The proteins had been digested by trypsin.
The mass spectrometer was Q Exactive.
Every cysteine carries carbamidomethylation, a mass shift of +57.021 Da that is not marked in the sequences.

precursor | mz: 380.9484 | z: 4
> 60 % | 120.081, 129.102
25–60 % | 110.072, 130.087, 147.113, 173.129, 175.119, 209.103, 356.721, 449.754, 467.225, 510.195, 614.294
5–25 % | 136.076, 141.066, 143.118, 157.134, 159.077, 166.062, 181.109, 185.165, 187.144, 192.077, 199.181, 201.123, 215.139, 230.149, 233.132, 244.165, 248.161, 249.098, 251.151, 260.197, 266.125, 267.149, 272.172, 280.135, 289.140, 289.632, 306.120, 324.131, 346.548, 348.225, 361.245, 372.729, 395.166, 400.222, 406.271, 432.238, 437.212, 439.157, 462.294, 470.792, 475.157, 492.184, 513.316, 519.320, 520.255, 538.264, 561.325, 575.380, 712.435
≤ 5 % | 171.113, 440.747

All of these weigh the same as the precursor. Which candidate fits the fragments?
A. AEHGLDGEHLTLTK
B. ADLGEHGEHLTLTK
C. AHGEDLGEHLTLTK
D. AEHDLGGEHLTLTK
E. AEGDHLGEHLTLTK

(C)

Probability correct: 99%
Fragment assignments: 129.102: y1-18, 209.103: b2, 110.072: immonium H, 510.195: b5, 147.113: y1, 449.754: y8(2+), 130.087: y1-17, 356.721: y6(2+), 248.161: y2, 324.131: internal HGE, 575.380: y5, 266.125: b3, 439.157: internal HGED, 395.166: b4, 306.120: internal HGE-18, 462.294: y4, 230.149: y2-18, 181.109: a2, 492.184: b5-18, 712.435: y6, 437.212: internal LGEH, 361.245: y3, 440.747: y8-18(2+)